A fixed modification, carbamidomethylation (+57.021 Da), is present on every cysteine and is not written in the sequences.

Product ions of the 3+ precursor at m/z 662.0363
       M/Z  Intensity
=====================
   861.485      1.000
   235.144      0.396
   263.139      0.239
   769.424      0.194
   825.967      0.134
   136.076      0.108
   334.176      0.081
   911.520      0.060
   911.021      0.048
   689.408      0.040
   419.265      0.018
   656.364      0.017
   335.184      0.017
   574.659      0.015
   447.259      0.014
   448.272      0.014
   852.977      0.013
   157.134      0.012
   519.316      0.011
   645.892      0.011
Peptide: YVAICSPLRYVTILTSK (90%)
Modifications: only the fixed ones
Elemental formula: C91H150N22O25S
Precursor mass error: +0.4 ppm
Neutral mass: 1983.087 Da
Order not fixed by the main ion series: P7-I13, L14-K17
Matched peaks: 136.076 (immonium Y) | 235.144 (a2) | 263.139 (b2) | 334.176 (b3) | 419.265 (a4) | 447.259 (b4) | 448.272 (y4) | 574.659 (y15³⁺) | 645.892 (y11²⁺) | 656.364 (precursor-NH3³⁺) | 689.408 (y12²⁺) | 769.424 (y13²⁺) | 825.967 (y14²⁺) | 852.977 (y15-NH3²⁺) | 861.485 (y15²⁺) | 911.021 (y16²⁺) | 911.520 (y16²⁺ 13C)

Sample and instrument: Recorded for this sample: run type: standard. Fragmented using HCD. The peptides are synthetic standards.